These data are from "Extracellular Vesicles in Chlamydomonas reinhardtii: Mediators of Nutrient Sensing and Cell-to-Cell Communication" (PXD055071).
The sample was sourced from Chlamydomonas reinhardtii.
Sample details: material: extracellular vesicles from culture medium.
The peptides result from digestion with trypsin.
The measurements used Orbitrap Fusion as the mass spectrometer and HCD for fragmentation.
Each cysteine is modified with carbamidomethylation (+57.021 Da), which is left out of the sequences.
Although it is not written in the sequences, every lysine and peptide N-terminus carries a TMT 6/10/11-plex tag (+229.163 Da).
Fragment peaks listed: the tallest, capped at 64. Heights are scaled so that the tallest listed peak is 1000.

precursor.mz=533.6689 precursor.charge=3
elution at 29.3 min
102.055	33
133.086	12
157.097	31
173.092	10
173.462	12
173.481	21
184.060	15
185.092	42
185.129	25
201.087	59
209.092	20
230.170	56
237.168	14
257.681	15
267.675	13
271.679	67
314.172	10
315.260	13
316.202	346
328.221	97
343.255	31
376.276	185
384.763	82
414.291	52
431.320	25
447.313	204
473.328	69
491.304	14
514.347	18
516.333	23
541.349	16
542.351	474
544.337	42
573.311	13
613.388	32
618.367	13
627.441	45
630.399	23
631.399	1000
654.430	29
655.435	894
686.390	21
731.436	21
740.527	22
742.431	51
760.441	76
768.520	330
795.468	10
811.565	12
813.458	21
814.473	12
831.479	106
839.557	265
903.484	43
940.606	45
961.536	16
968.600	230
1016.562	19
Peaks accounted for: y1 (376.276); y2 (447.313); y3 2+ (267.675); y4 (631.399); y4 2+ (316.202); y5 (760.441); y6 (831.479); b1 (343.255); b2 (414.291); b3 (542.351); b4 (655.435); b5 (768.520); b6 (839.557); b7 (968.600); y3-H2O (516.333); y4-H2O (613.388); y5-H2O (742.431); a1 (315.260); a4 (627.441); a5 (740.527); a6 (811.565); a7 (940.606); internal PS-CO (157.097); internal AE-CO (173.092); internal PS (185.092); internal LA (185.129); internal AE (201.087); internal LAE (314.172); E immonium (102.055); tag ion (230.170)
Top hit: LAQLLAEPSAK [99%]
Chemical formula: C67[13C]8H129N15[15N]2O20 | Theoretical neutral mass: 1597.9809 Da | Error: +2.5 ppm | Share of listed intensity explained: 86% | Cleavages seen: 10 of 10 | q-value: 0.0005 | Source protein: AAA+ ATPase domain-containing protein (CHLRE_17g747247v5, A0A2K3CS49) | Position in protein: 489-499 | Organism: Chlamydomonas reinhardtii | Precursor neutral mass: 1597.985 Da | Order taken from the database: none